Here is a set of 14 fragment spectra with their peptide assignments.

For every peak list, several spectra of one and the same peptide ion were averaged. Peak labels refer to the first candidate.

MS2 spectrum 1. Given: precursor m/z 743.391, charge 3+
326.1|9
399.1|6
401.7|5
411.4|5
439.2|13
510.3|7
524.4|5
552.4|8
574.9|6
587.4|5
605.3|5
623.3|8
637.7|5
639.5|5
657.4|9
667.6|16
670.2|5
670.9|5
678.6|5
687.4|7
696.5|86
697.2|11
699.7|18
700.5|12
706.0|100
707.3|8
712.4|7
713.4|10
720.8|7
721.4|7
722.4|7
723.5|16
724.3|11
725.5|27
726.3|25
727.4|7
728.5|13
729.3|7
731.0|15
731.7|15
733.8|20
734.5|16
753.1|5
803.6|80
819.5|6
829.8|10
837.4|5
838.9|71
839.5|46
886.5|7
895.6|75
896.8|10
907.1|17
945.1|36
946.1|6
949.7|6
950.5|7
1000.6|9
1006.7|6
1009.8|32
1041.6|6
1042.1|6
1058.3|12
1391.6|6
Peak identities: 1391.6 = y13, 696.5 = y13(2+), 753.1 = y14(2+), 803.6 = y15(2+), 838.9 = y16(2+), 895.6 = y17(2+), 945.1 = y18(2+), 1009.8 = y19(2+), 1058.3 = y20(2+), 706.0 = y20(3+), 439.2 = b4, 552.4 = b5, 623.3 = b6, 837.4 = b8, 1041.6 = b20(2+), 687.4 = y13-H2O(2+), 886.5 = y17-H2O(2+), 1000.6 = y19-H2O(2+), 605.3 = b6-H2O, 819.5 = b8-H2O
Best candidate: IPEVLATLPESTSTARPTC[+57.0215]GK, probability 90%

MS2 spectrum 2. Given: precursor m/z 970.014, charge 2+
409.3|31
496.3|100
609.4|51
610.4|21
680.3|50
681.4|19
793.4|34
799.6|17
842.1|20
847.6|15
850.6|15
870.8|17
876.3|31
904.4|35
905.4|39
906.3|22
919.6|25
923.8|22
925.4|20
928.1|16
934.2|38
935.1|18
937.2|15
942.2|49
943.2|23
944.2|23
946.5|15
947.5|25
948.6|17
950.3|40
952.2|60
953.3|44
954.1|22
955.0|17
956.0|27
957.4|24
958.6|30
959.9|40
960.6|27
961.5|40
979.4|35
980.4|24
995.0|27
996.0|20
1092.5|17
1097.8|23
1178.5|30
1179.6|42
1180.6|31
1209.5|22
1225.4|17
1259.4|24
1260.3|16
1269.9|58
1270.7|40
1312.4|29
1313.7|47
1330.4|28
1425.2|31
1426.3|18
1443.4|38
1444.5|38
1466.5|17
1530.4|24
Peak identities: 409.3 = y3, 496.3 = y4, 609.4 = y5, 680.3 = y6, 793.4 = y7, 979.4 = y9, 1092.5 = y10, 1179.6 = y11, 1466.5 = y14, 960.6 = b9, 904.4 = y17(2+) or y8-H2O, 610.4 = y5 isotope, 681.4 = y6 isotope, 980.4 = y9 isotope, 1180.6 = y11 isotope
Best candidate: MDLISSLSLGELALSFSR, probability 99%

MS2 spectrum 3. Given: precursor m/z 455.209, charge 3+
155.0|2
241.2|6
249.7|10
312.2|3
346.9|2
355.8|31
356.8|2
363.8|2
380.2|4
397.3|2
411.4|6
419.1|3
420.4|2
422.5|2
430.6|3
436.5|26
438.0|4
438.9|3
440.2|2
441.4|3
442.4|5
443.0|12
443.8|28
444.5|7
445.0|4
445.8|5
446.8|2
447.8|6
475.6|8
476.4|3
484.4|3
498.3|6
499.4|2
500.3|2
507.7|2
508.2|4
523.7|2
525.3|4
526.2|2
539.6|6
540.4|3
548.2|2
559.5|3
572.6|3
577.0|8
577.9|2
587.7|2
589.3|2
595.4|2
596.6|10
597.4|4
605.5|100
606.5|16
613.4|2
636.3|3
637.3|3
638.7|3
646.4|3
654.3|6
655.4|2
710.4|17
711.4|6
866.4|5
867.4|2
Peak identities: 312.2 = y2, 498.3 = y3, 249.7 = y3(2+), 613.4 = y4, 710.4 = y5, 355.8 = y5(2+), 577.0 = y9(2+), 605.5 = y10(2+), 436.5 = y11(3+), 155.0 = b2, 397.3 = b5, 525.3 = b6, 654.3 = b7, 866.4 = b9, 596.6 = y10-H2O(2+) or y10-NH3(2+), 499.4 = y3 isotope, 655.4 = b7 isotope, 711.4 = y5 isotope, 867.4 = b9 isotope
Best candidate: GPGGQQEPDWHR, probability 99%

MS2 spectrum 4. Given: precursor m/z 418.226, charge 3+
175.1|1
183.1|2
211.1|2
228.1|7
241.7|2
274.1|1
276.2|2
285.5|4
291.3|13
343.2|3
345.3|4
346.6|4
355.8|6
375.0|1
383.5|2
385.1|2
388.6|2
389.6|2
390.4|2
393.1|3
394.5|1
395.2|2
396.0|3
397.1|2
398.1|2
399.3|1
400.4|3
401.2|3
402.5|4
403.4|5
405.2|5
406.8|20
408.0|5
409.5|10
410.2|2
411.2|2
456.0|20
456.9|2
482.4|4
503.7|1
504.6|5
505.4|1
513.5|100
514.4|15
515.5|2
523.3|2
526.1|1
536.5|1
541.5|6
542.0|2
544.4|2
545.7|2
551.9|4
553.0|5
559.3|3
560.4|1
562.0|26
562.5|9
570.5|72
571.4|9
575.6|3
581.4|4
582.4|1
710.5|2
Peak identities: 345.3 = y3, 482.4 = y4, 581.4 = y5, 291.3 = y5(2+), 355.8 = y6(2+), 456.0 = y8(2+), 513.5 = y9(2+), 570.5 = y10(2+), 228.1 = b2, 343.2 = b3, 582.4 = y5 isotope
Best candidate: INDSLEVHAVR, probability 99%

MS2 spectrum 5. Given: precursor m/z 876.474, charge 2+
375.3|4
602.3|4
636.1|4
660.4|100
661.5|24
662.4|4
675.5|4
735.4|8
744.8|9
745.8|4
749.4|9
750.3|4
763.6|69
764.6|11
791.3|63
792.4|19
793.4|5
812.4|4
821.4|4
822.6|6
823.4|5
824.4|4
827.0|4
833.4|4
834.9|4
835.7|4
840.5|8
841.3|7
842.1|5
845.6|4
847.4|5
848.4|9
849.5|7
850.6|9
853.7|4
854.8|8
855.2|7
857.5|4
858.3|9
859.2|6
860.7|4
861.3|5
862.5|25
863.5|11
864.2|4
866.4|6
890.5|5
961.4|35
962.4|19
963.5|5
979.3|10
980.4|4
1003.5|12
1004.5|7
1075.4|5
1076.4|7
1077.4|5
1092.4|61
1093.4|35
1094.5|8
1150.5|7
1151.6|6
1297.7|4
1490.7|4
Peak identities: 375.3 = y3, 660.4 = y6, 791.3 = y7, 890.5 = y8, 1003.5 = y9, 1150.5 = y10, 1297.7 = y11, 763.6 = y13(2+), 602.3 = b5, 749.4 = b6, 862.5 = b7, 961.4 = b8, 1092.4 = b9, 1490.7 = b13, 661.5 = y6 isotope, 750.3 = b6 isotope, 792.4 = y7 isotope, 863.5 = b7 isotope, 962.4 = b8 isotope, 1004.5 = y9 isotope, 1093.4 = b9 isotope, 1151.6 = y10 isotope
Best candidate: ILPMFFIVMPGMISR, probability 99%

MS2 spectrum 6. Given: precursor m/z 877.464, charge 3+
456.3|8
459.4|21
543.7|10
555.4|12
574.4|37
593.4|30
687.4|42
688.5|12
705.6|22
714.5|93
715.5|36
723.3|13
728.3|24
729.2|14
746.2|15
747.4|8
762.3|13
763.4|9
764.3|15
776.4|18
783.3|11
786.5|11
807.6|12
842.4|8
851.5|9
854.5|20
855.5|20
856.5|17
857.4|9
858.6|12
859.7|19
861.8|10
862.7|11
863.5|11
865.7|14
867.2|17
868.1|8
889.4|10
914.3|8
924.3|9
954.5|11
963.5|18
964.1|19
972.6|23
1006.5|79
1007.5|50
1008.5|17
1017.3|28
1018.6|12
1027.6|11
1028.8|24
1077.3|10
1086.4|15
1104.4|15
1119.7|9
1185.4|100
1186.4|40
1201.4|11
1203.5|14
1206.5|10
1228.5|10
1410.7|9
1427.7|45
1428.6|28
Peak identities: 459.4 = y4, 574.4 = y5, 687.4 = y6, 786.5 = y7, 972.6 = y9, 1427.7 = y13, 714.5 = y13(2+), 764.3 = y14(2+), 807.6 = y15(2+), 1027.6 = y19(2+), 1077.3 = y20(2+), 1201.4 = y22(2+), 776.4 = b8, 889.4 = b9, 1203.5 = b12, 593.4 = b12-H2O(2+), 954.5 = y9-H2O or y18-H2O(2+), 963.5 = y18(2+) or b19-H2O(2+), 688.5 = y6 isotope, 1428.6 = y13 isotope
Best candidate: GTATFVQALQSVPETQVSVLDNGLR, probability 99%

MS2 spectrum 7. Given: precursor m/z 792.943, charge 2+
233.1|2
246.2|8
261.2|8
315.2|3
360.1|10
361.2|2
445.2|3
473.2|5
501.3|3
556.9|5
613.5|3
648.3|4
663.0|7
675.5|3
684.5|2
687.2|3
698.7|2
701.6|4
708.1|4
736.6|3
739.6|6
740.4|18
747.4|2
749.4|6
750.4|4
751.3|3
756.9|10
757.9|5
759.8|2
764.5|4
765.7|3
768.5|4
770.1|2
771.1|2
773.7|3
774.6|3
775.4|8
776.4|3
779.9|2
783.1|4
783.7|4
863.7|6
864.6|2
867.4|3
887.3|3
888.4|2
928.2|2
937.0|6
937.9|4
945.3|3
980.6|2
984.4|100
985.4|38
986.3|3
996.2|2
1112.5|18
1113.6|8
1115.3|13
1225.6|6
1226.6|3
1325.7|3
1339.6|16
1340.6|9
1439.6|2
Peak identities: 246.2 = y2, 687.2 = y5, 887.3 = y7, 984.4 = y8, 1112.5 = y9, 556.9 = y9(2+), 1225.6 = y10, 663.0 = y11(2+), 261.2 = b2, 360.1 = b3, 473.2 = b4, 1339.6 = b11, 768.5 = b7-NH3, 233.1 = a2, 445.2 = a4, 888.4 = y7 isotope, 985.4 = y8 isotope, 1113.6 = y9 isotope, 1226.6 = y10 isotope, 1340.6 = b11 isotope
Best candidate: LFVIKPSLYYDAR, probability 99%

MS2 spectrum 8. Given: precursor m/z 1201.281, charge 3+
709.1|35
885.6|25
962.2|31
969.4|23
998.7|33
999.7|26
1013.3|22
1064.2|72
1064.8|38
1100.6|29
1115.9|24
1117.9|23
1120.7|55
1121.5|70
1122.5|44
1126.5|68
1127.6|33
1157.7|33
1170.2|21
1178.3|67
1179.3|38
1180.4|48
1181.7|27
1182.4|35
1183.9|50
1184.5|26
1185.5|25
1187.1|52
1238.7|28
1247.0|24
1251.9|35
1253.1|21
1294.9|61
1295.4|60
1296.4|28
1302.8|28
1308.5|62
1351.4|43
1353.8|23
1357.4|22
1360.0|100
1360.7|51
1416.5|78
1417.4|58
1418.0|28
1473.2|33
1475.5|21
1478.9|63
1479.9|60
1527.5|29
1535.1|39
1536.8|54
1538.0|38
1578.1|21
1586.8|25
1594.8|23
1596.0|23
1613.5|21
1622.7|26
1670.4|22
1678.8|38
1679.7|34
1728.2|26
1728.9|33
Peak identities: 885.6 = y8, 998.7 = y9, 1126.5 = y10, 1353.8 = y12, 962.2 = y17(2+), 1064.2 = y19(2+), 1121.5 = y20(2+), 1178.3 = y21(2+), 1251.9 = y22(2+), 1295.4 = y23(2+), 1360.0 = y24(2+), 1416.5 = y25(2+), 1473.2 = y26(2+), 1594.8 = y28(2+), 1013.3 = b9, 1100.6 = b10, 1360.7 = b12, 1475.5 = b13, 1238.7 = b22(2+), 1302.8 = b23(2+), 1586.8 = b28(2+), 1622.7 = b29(2+), 1678.8 = b30(2+), 1728.2 = b31(2+), 1115.9 = b20-H2O(2+), 1527.5 = b27-H2O(2+), 1613.5 = b29-H2O(2+), 999.7 = y9 isotope, 1127.6 = y10 isotope
Best candidate: IDNADELLESFLDGFHDESTQVQLQLLTAIVK, probability 99%

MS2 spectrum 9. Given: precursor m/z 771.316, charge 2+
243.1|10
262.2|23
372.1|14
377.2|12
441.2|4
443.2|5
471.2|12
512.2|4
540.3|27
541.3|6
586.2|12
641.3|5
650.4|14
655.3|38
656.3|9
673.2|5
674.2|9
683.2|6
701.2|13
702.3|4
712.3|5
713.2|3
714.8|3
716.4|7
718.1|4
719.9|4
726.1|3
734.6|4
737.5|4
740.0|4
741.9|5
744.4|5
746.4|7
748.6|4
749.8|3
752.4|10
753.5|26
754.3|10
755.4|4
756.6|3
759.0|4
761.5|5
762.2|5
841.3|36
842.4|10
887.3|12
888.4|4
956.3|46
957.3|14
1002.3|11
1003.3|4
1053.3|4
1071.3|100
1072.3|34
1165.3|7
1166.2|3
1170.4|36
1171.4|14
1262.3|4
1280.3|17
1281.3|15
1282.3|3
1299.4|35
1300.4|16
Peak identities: 262.2 = y2, 377.2 = y3, 540.3 = y4, 655.3 = y5, 841.3 = y7, 956.3 = y8, 1071.3 = y9, 1170.4 = y10, 1299.4 = y11, 650.4 = y11(2+), 714.8 = y12(2+), 243.1 = b2, 372.1 = b3, 471.2 = b4, 586.2 = b5, 701.2 = b6, 887.3 = b8, 1002.3 = b9, 1165.3 = b10, 1280.3 = b11, 1053.3 = y9-H2O, 683.2 = b6-H2O, 443.2 = a4, 673.2 = a6, 541.3 = y4 isotope, 656.3 = y5 isotope, 702.3 = b6 isotope, 842.4 = y7 isotope, 888.4 = b8 isotope, 957.3 = y8 isotope, 1003.3 = b9 isotope, 1072.3 = y9 isotope, 1166.2 = b10 isotope, 1171.4 = y10 isotope, 1281.3 = b11 isotope, 1300.4 = y11 isotope
Best candidate: LEEVDDADDYDSR, probability 99%

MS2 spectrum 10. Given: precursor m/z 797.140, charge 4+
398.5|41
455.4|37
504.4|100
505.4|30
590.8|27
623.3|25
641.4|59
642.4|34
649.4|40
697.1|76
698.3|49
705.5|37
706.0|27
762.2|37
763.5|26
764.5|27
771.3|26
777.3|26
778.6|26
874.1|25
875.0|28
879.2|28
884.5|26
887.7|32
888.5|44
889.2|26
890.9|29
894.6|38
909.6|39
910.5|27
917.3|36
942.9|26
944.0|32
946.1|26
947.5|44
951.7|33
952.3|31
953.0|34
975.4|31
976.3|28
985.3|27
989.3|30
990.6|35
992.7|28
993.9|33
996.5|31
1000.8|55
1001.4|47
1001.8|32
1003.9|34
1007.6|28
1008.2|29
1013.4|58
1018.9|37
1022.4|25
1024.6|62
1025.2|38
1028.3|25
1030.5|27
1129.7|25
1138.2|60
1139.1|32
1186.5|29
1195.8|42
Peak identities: 504.4 = y4, 641.4 = y5, 909.6 = y8, 1024.6 = y9, 590.8 = y11(2+), 762.2 = y14(2+), 1025.2 = y28(3+), 917.3 = b9, 889.2 = b16(2+), 953.0 = b17(2+), 1003.9 = b18(2+), 1007.6 = y9-NH3, 1186.5 = b11-H2O, 505.4 = y4 isotope, 910.5 = y8 isotope
Best candidate: LCDKTTPTGWTLDQCIQTGVDNPGHPFIK, probability 99%

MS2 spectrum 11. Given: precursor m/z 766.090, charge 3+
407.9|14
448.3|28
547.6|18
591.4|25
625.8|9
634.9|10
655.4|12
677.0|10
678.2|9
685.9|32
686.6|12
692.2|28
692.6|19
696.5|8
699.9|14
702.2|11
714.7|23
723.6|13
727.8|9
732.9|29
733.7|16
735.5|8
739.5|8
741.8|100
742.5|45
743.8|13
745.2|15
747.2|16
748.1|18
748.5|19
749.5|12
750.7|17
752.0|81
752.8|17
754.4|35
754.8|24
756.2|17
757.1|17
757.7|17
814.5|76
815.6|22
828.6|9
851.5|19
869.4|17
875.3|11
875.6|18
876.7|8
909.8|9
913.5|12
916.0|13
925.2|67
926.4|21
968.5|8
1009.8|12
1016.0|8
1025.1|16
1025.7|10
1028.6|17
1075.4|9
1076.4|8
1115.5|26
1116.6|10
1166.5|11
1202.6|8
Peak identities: 448.3 = y4, 814.5 = y8, 407.9 = y8(2+), 913.5 = y9, 1028.6 = y10, 1115.5 = y11, 1202.6 = y12, 685.9 = y14(2+), 714.7 = y15(2+), 655.4 = b6, 869.4 = b8, 591.4 = b12(2+), 634.9 = b13(2+), 692.6 = b14(2+), 741.8 = b15(2+), 875.6 = b18(2+), 925.2 = b19(2+), 968.5 = b20(2+), 1025.1 = b21(2+), 851.5 = b8-H2O, 1016.0 = b21-H2O(2+), 815.6 = y8 isotope, 1116.6 = y11 isotope
Best candidate: HAAYVLLTGPASSDVPGLVSLTK, probability 99%

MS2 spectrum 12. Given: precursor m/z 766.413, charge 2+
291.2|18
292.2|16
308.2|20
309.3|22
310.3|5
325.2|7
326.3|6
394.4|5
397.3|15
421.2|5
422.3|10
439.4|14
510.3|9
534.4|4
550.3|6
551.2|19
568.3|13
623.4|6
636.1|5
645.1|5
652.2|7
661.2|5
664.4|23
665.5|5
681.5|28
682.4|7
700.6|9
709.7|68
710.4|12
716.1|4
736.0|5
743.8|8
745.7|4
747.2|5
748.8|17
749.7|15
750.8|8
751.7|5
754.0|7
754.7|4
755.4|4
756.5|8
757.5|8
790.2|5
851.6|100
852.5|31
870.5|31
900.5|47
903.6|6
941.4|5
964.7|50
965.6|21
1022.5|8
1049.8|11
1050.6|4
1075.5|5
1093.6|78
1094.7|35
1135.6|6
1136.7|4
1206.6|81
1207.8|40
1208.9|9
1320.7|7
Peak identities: 397.3 = y3, 510.3 = y4, 623.4 = y5, 754.7 = y6, 851.6 = y7, 964.7 = y8, 1093.6 = y9, 1206.6 = y10, 1320.7 = y11, 661.2 = y11(2+), 709.7 = y12(2+), 439.4 = b4, 568.3 = b5, 681.5 = b6, 1022.5 = b9, 1135.6 = b10, 700.6 = y12-H2O(2+), 308.2 = b3-H2O, 309.3 = b3-NH3, 421.2 = b4-H2O, 422.3 = b4-NH3, 550.3 = b5-H2O, 551.2 = b5-NH3, 664.4 = b6-NH3, 757.5 = precursor-H2O(2+), 665.5 = b6-NH3 isotope, 682.4 = b6 isotope, 852.5 = y7 isotope, 965.6 = y8 isotope, 1094.7 = y9 isotope, 1136.7 = b10 isotope
Best candidate: NPNLELPMLLSYK, probability 99%

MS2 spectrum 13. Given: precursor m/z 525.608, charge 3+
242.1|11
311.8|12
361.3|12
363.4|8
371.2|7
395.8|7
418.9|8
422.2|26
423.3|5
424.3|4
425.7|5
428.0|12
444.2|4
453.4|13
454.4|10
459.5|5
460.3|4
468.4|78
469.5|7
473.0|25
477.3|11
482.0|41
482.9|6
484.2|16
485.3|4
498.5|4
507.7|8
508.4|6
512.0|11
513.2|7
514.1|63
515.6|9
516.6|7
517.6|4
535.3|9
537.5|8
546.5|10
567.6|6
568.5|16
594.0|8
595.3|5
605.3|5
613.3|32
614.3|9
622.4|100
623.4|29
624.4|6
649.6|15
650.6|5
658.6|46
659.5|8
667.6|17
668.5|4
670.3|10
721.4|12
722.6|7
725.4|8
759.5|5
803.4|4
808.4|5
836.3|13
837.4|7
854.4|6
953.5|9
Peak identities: 422.2 = y3, 535.3 = y4, 622.4 = y5, 311.8 = y5(2+), 721.4 = y6, 361.3 = y6(2+), 808.4 = y7, 453.4 = y8(2+), 482.0 = y9(2+), 546.5 = y10(2+), 667.6 = y12(2+), 242.1 = b2, 371.2 = b3, 484.2 = b4, 613.3 = b5, 670.3 = b6, 854.4 = b8, 428.0 = b8(2+), 953.5 = b9, 477.3 = b9(2+), 605.3 = y5-NH3, 594.0 = y11-H2O(2+), 595.3 = b5-H2O, 468.4 = b9-H2O(2+), 568.5 = b11-H2O(2+), 423.3 = y3 isotope, 485.3 = b4 isotope, 614.3 = b5 isotope, 623.4 = y5 isotope, 722.6 = y6 isotope
Best candidate: LQEIEGPSVSIM[+15.9949]QK, probability 99%

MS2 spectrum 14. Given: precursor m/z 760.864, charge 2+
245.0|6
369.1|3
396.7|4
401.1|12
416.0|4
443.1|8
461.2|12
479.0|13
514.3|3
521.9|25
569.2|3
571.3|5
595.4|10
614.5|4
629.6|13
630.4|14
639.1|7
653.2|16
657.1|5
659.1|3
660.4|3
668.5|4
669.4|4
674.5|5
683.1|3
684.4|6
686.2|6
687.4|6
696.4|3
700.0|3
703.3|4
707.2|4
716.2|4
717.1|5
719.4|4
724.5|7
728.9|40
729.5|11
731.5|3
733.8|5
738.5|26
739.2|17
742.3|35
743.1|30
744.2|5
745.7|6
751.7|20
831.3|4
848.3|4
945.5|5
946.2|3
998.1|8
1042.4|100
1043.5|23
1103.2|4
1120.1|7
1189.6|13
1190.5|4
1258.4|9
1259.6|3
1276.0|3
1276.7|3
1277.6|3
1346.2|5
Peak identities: 401.1 = y3, 514.3 = y4, 571.3 = y5, 848.3 = y7, 945.5 = y8, 1042.4 = y9, 521.9 = y9(2+), 1189.6 = y10, 595.4 = y10(2+), 1276.7 = y11, 687.4 = y12(2+), 245.0 = b2, 479.0 = b4, 716.2 = y6-H2O, 831.3 = y7-NH3, 1258.4 = y11-H2O, 461.2 = b4-H2O, 751.7 = precursor-H2O(2+), 1043.5 = y9 isotope, 1190.5 = y10 isotope
Best candidate: M[+15.9949]PSFPPNYGLPER, probability 99%

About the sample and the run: Sample from Rattus norvegicus. The spectra were recorded with CID fragmentation. Expect fragment mass errors of up to 0.5 m/z.